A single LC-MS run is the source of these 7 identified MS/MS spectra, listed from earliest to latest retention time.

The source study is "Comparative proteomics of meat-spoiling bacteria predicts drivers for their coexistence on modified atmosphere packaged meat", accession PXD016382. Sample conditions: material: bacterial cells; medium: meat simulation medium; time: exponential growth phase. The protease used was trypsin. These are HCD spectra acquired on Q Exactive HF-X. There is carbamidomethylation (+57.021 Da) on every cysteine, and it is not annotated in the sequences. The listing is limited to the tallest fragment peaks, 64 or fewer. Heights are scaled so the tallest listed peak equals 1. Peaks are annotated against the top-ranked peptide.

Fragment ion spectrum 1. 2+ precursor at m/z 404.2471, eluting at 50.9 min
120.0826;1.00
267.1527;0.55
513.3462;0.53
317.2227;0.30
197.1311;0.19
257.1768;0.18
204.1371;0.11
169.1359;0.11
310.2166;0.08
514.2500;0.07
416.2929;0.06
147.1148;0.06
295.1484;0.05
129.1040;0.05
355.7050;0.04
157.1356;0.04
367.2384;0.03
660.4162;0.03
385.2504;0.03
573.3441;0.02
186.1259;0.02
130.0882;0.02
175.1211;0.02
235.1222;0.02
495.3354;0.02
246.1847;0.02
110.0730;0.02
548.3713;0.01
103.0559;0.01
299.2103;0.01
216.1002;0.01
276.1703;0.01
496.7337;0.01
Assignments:
m/z 147.1148: y1
m/z 204.1371: y2
m/z 317.2227: y3
m/z 416.2929: y4
m/z 513.3462: y5
m/z 257.1768: y5²⁺
m/z 660.4162: y6
m/z 295.1484: b2
m/z 129.1040: y1-H2O
m/z 130.0882: y1-NH3
m/z 186.1259: y2-H2O
m/z 299.2103: y3-H2O
m/z 267.1527: a2
m/z 169.1359: int(PV-CO)
m/z 197.1311: int(PV)
m/z 310.2166: int(PVL)
m/z 367.2384: int(PVLG)
m/z 120.0826: imm. F
Peptide: FFPVLGK
How sure: confident, 99%
Chemical formula: C42H62N8O8; Calculated mass: 806.4691 Da; Protein's organism: Carnobacterium divergens; Neutral mass: 806.480 Da; Residues whose order the peaks leave open: none

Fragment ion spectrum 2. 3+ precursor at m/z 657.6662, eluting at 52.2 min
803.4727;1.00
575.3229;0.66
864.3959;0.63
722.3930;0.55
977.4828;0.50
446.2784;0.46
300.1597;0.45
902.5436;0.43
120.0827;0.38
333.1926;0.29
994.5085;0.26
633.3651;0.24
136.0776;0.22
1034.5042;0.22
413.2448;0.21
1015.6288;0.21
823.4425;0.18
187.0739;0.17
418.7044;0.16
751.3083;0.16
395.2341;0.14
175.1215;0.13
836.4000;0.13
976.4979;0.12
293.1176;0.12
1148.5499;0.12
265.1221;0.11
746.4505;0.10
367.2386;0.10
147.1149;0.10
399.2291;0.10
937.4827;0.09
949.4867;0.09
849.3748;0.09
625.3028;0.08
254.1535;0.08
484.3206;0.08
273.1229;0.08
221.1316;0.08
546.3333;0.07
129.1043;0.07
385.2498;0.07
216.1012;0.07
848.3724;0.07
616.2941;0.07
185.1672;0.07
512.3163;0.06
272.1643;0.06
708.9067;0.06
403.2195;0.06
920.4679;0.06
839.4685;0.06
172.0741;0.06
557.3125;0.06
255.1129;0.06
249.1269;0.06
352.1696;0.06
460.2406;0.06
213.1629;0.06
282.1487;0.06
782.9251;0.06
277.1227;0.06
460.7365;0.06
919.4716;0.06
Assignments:
m/z 175.1215: y1
m/z 333.1926: y3
m/z 446.2784: y4
m/z 575.3229: y5
m/z 722.3930: y6
m/z 823.4425: y7
m/z 937.4827: y8
m/z 994.5085: y9
m/z 751.3083: b6
m/z 864.3959: b7
m/z 977.4828: b8
m/z 1034.5042: b9
m/z 1148.5499: b10
m/z 625.3028: b11²⁺
m/z 557.3125: y5-H2O
m/z 403.2195: y7-H2O²⁺
m/z 919.4716: y8-H2O
m/z 920.4679: y8-NH3
m/z 460.2406: y8-H2O²⁺
m/z 460.7365: y8-NH3²⁺
m/z 976.4979: y9-H2O
m/z 616.2941: b11-H2O²⁺
m/z 836.4000: a7
m/z 949.4867: a8
m/z 172.0741: int(GN)
m/z 216.1012: int(NT)
m/z 221.1316: int(TF-CO)
m/z 249.1269: int(TF)
m/z 254.1535: int(ISA-H2O)
m/z 255.1129: int(GNT-H2O)
m/z 272.1643: int(ISA)
m/z 273.1229: int(GNT)
m/z 277.1227: int(FE)
m/z 120.0827: imm. F
m/z 136.0776: imm. Y
Peptide: DNYRDSLLGNTFEISAR
How sure: confident, 99%
Chemical formula: C84H131N25O30; Calculated mass: 1969.9494 Da; Protein's organism: Carnobacterium divergens; Neutral mass: 1969.977 Da; Residues whose order the peaks leave open: D1-S6, S15-A16
Likely co-fragmented peptide: EGILVGISSGAAIK, charge 2, m/z 657.89; its peaks: y1 147.1149, b2 187.0739, b3 300.1597, b4 413.2448, b5 512.3163, y6 546.3333, y7 633.3651, y8 746.4505, y9 803.4727, y10 902.5436, y11 1015.6288

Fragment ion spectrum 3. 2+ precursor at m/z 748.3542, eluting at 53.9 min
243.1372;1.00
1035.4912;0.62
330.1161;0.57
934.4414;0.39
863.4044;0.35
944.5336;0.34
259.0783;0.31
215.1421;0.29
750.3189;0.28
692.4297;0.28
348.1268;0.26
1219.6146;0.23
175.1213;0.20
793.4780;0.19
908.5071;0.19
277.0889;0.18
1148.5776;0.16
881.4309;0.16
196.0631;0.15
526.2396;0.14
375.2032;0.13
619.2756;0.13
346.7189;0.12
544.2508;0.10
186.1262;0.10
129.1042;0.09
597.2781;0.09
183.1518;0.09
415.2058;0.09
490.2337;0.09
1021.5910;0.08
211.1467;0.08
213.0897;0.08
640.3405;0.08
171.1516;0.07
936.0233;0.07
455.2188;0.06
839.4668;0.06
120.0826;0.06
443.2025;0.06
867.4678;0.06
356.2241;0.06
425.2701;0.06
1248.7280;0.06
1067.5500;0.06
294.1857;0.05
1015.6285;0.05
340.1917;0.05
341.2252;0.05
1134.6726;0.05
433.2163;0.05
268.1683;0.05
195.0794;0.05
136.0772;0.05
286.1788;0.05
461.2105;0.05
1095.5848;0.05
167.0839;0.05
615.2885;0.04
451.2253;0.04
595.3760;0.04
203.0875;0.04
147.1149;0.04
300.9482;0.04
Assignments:
m/z 175.1213: y1
m/z 375.2032: y3
m/z 490.2337: y4
m/z 619.2756: y5
m/z 750.3189: y6
m/z 863.4044: y7
m/z 934.4414: y8
m/z 1035.4912: y9
m/z 1148.5776: y10
m/z 1219.6146: y11
m/z 277.0889: b2
m/z 348.1268: b3
m/z 461.2105: b4
m/z 213.0897: b2-CH4SO
m/z 259.0783: b2-H2O
m/z 330.1161: b3-H2O
m/z 443.2025: b4-H2O
m/z 544.2508: b5-H2O
m/z 615.2885: b6-H2O
m/z 433.2163: a4
m/z 215.1421: int(LT)
m/z 268.1683: int(ALT-H2O)
m/z 286.1788: int(ALT)
Peptide: EM[+15.9949]ALTALMEDAER
How sure: confident, 99%
Chemical formula: C60H102N16O24S2; Calculated mass: 1494.6694 Da; Protein's organism: Carnobacterium divergens; Neutral mass: 1494.694 Da; Residues whose order the peaks leave open: E1-M2, A11-E12

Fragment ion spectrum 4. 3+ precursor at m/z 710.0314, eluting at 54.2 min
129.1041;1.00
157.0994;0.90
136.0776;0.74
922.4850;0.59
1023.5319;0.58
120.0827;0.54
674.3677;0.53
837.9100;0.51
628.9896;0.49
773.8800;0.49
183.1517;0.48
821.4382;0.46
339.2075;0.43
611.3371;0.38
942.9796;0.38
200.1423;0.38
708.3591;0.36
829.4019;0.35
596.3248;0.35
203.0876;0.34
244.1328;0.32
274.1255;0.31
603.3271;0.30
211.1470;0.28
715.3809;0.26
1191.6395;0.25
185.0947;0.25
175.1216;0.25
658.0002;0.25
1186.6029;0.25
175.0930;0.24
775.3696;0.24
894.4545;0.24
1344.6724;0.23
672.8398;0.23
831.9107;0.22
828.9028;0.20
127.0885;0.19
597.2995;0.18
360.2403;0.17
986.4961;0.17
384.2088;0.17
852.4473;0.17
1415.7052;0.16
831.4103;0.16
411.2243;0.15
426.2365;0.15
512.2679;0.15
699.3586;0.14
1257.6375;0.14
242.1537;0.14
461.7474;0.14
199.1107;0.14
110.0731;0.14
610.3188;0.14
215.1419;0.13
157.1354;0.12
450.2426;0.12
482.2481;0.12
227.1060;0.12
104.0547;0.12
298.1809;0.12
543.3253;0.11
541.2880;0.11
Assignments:
m/z 175.1216: y1
m/z 360.2403: y3
m/z 603.3271: y5
m/z 674.3677: y6
m/z 821.4382: y7
m/z 411.2243: y7²⁺
m/z 922.4850: y8
m/z 461.7474: y8²⁺
m/z 1023.5319: y9
m/z 512.2679: y9²⁺
m/z 1186.6029: y10
m/z 1257.6375: y11
m/z 1344.6724: y12
m/z 672.8398: y12²⁺
m/z 1415.7052: y13
m/z 708.3591: y13²⁺
m/z 773.8800: y14²⁺
m/z 837.9100: y15²⁺
m/z 894.4545: y16²⁺
m/z 942.9796: y17²⁺
m/z 628.9896: y17³⁺
m/z 986.4961: y18²⁺
m/z 658.0002: y18³⁺
m/z 157.0994: b2
m/z 244.1328: b3
m/z 699.3586: y13-H2O²⁺
m/z 828.9028: y15-H2O²⁺
m/z 829.4019: y15-NH3²⁺
m/z 129.1041: a2
m/z 175.0930: int(MA-CO)
m/z 183.1517: int(PL-CO)
m/z 185.0947: int(SP)
m/z 203.0876: int(MA)
m/z 211.1470: int(PL)
m/z 242.1537: int(LQ)
m/z 298.1809: int(SPL)
m/z 339.2075: int(PLQ)
m/z 541.2880: int(PLQMA)
m/z 104.0547: imm. M
m/z 120.0827: imm. F
m/z 136.0776: imm. Y
Peptide: GVSPLQMASAYTTFANEGKR
How sure: confident, 99%
Chemical formula: C92H146N26O30S; Calculated mass: 2127.0419 Da; Neutral mass: 2127.072 Da; Residues whose order the peaks leave open: G1-V2, N16-E17, G18-K19

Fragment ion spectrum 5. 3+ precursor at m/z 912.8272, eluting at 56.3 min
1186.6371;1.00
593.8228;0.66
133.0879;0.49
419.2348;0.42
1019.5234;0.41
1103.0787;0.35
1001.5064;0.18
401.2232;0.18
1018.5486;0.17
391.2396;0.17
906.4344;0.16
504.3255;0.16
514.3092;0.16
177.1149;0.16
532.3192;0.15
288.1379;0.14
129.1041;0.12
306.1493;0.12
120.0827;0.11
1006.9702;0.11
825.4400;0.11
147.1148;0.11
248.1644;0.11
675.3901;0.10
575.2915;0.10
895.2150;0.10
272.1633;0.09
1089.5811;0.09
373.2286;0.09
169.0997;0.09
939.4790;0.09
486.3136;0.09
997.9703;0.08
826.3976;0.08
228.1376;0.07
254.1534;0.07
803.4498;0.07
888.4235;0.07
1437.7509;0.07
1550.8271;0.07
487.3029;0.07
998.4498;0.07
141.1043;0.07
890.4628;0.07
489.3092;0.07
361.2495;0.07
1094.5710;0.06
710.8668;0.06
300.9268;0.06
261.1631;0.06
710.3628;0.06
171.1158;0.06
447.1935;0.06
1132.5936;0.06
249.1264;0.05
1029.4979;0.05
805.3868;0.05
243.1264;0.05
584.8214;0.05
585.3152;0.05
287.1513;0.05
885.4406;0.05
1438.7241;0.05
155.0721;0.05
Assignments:
m/z 147.1148: y1
m/z 248.1644: y2
m/z 361.2495: y3
m/z 489.3092: y4
m/z 675.3901: y5
m/z 803.4498: y6
m/z 1018.5486: y8
m/z 1089.5811: y9
m/z 1186.6371: y10
m/z 593.8228: y10²⁺
m/z 1103.0787: y19²⁺
m/z 171.1158: b2
m/z 272.1633: b3
m/z 419.2348: b4
m/z 532.3192: b5
m/z 1437.7509: b13
m/z 1550.8271: b14
m/z 129.1041: y1-H2O
m/z 1001.5064: y8-NH3
m/z 584.8214: y10-H2O²⁺
m/z 585.3152: y10-NH3²⁺
m/z 1094.5710: y19-NH3²⁺
m/z 254.1534: b3-H2O
m/z 401.2232: b4-H2O
m/z 514.3092: b5-H2O
m/z 710.3628: b13-H2O²⁺
m/z 710.8668: b13-NH3²⁺
m/z 391.2396: a4
m/z 504.3255: a5
m/z 141.1043: int(PA-CO)
m/z 169.0997: int(PA)
m/z 249.1264: int(TF)
m/z 261.1631: int(FL)
m/z 288.1379: int(GTF-H2O)
m/z 306.1493: int(GTF)
m/z 447.1935: int(PFSD)
m/z 575.2915: int(PFSDK)
m/z 120.0827: imm. F
Peptide: IGTFLPFSDKTETIPASQQWQITK
How sure: confident, 99%
Chemical formula: C126H194N30O38; Calculated mass: 2735.4170 Da; Protein's organism: Carnobacterium divergens; Neutral mass: 2735.460 Da; Residues whose order the peaks leave open: I1-G2, P6-T13, S17-Q18

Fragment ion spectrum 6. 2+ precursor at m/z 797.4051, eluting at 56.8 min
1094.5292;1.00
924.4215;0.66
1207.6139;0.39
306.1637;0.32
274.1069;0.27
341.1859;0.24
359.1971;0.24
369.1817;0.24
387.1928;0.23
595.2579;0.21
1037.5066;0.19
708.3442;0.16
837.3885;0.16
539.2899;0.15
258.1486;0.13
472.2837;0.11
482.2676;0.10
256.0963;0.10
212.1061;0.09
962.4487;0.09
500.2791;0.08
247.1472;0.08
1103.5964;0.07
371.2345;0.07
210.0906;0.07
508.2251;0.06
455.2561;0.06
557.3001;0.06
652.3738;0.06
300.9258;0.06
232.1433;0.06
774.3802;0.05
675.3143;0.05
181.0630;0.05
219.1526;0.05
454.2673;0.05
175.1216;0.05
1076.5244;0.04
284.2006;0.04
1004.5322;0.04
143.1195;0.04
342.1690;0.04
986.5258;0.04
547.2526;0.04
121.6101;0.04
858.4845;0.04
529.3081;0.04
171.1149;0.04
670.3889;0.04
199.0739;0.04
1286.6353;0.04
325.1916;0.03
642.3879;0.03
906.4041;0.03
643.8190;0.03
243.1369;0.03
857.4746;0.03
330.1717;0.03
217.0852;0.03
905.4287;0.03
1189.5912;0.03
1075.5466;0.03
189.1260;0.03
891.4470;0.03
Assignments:
m/z 175.1216: y1
m/z 306.1637: y2
m/z 508.2251: y4
m/z 595.2579: y5
m/z 708.3442: y6
m/z 837.3885: y7
m/z 924.4215: y8
m/z 1037.5066: y9
m/z 1094.5292: y10
m/z 1207.6139: y11
m/z 217.0852: b2
m/z 274.1069: b3
m/z 387.1928: b4
m/z 500.2791: b5
m/z 557.3001: b6
m/z 670.3889: b7
m/z 906.4041: y8-H2O
m/z 1076.5244: y10-H2O
m/z 199.0739: b2-H2O
m/z 256.0963: b3-H2O
m/z 369.1817: b4-H2O
m/z 482.2676: b5-H2O
m/z 539.2899: b6-H2O
m/z 652.3738: b7-H2O
m/z 359.1971: a4
m/z 472.2837: a5
m/z 529.3081: a6
m/z 642.3879: a7
m/z 143.1195: int(GL-CO)
m/z 171.1149: int(GL)
m/z 243.1369: int(EI)
m/z 258.1486: int(SGL)
m/z 284.2006: int(GLL)
m/z 330.1717: int(LSE)
m/z 371.2345: int(SGLL)
Peptide: ESGLLGLSEISSDMR
How sure: confident, 99%
Chemical formula: C65H112N18O26S; Calculated mass: 1592.7716 Da; Protein's organism: Carnobacterium divergens; Neutral mass: 1592.796 Da; Residues whose order the peaks leave open: E1-S2, S12-D13

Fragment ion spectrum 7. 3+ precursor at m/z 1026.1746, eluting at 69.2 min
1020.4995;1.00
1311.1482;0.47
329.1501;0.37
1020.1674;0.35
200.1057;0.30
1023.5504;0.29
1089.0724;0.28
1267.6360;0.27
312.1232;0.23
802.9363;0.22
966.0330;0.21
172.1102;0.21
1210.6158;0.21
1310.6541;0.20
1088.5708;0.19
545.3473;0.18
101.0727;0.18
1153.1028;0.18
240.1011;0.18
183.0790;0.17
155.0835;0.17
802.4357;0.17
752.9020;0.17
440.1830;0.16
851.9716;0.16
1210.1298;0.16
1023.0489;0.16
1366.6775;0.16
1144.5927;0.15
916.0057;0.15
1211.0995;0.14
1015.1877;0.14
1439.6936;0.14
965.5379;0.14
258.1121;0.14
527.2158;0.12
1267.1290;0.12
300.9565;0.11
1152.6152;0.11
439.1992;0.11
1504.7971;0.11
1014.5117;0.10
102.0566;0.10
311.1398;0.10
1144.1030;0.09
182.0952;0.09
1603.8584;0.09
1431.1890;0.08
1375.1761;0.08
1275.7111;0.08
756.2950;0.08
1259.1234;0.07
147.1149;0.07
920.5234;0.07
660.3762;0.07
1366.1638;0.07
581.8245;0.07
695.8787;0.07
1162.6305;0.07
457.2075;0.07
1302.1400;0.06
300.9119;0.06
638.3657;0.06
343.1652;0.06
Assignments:
m/z 147.1149: y1
m/z 545.3473: y4
m/z 660.3762: y5
m/z 920.5234: y7
m/z 1162.6305: y9
m/z 581.8245: y9²⁺
m/z 1275.7111: y10
m/z 638.3657: y10²⁺
m/z 695.8787: y11²⁺
m/z 1504.7971: y12
m/z 752.9020: y12²⁺
m/z 1603.8584: y13
m/z 802.4357: y13²⁺
m/z 851.9716: y14²⁺
m/z 916.0057: y15²⁺
m/z 965.5379: y16²⁺
m/z 1023.0489: y17²⁺
m/z 1088.5708: y18²⁺
m/z 1267.1290: y21²⁺
m/z 1310.6541: y22²⁺
m/z 200.1057: b2
m/z 329.1501: b3
m/z 457.2075: b4
m/z 1302.1400: y22-NH3²⁺
m/z 1366.1638: y23-NH3²⁺
m/z 182.0952: b2-H2O
m/z 183.0790: b2-NH3
m/z 311.1398: b3-H2O
m/z 312.1232: b3-NH3
m/z 439.1992: b4-H2O
m/z 440.1830: b4-NH3
m/z 527.2158: b5-NH3
m/z 756.2950: b7-NH3
m/z 101.0727: a1
m/z 172.1102: a2
m/z 1020.1674: p-H2O³⁺
m/z 1020.4995: p-NH3³⁺
m/z 240.1011: int(EQ-H2O)
m/z 258.1121: int(EQ)
m/z 343.1652: int(DVQ)
m/z 102.0566: imm. E
m/z 802.9363: y13²⁺ M+1
m/z 966.0330: y16²⁺ M+1
m/z 1023.5504: y17²⁺ M+1
m/z 1089.0724: y18²⁺ M+1
m/z 1267.6360: y21²⁺ M+1
m/z 1311.1482: y22²⁺ M+1
Peptide: QAEQSNDQMDVQVVNDLNQFLDRLEK
How sure: confident, 99%
Chemical formula: C128H206N38O48S; Calculated mass: 3075.4567 Da; Neutral mass: 3075.502 Da; Residues whose order the peaks leave open: Q1-A2, N6-Q8, N18-Q19, F20-L21, R23-E25